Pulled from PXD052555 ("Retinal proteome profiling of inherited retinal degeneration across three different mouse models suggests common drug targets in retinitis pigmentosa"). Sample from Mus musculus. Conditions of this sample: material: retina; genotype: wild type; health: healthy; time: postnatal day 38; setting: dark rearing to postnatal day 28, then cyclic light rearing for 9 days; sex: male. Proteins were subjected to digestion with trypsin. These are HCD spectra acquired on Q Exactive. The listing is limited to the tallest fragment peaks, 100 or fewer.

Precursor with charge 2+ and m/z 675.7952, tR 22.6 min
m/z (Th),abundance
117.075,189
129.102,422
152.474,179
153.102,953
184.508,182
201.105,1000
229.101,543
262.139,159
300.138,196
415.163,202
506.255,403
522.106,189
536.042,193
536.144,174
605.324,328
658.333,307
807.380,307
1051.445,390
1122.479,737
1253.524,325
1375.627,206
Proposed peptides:
1. PMADESDVSGSQK, probability 0.99
Elemental formula: C53H87N15O24S | Monoisotopic mass: 1349.5769 Da | Mass error: -0.8 ppm | Bonds covered: 7 of 12 | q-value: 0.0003 | Protein match: Short-wave-sensitive opsin 1 (Opn1sw, P51491) | Taxon: Mus musculus
Fragment ions: 506.255 -> y5; 605.324 -> y6; 807.380 -> y8; 1051.445 -> y10; 1122.479 -> y11; 1253.524 -> y12; 229.101 -> b2; 300.138 -> b3; 415.163 -> b4; 129.102 -> y1-18; 201.105 -> a2